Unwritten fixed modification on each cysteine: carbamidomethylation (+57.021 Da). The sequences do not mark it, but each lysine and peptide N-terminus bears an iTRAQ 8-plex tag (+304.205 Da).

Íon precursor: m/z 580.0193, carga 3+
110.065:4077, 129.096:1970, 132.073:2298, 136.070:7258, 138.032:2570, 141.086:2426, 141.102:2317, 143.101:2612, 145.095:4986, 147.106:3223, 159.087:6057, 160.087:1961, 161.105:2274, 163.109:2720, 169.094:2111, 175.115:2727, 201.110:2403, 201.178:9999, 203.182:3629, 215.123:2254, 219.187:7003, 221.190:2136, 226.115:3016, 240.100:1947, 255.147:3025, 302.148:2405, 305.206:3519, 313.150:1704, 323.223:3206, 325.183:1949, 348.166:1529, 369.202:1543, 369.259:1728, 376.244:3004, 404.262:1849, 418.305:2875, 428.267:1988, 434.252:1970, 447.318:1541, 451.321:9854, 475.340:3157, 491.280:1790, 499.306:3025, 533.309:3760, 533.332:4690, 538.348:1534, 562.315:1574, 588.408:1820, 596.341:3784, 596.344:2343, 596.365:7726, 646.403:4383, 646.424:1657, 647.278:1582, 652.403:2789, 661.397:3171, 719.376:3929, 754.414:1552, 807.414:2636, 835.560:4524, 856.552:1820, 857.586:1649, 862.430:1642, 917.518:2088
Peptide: LDLPLMVNSK
Match confidence: good
Modifications: only the fixed ones | Elemental formula: C64[13C]14H136N18[15N]2O21S | Calculated monoisotopic mass: 1737.0320 Da | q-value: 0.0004 | Precursor neutral mass: 1737.036 Da
Interpreted peaks: [(376.244, "y4++"), (418.305, "b1"), (451.321, "y1"), (533.332, "b2"), (538.348, "y2"), (646.403, "b3"), (652.403, "y3"), (856.552, "b5")]

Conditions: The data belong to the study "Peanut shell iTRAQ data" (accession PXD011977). Species sampled: Arachis hypogaea. The sample: run type: fraction series; material: shell; extract: high-pH reversed-phase peptide fraction; itraq channels: mixed treatment conditions. Proteolysis: trypsin. Run on TripleTOF 5600.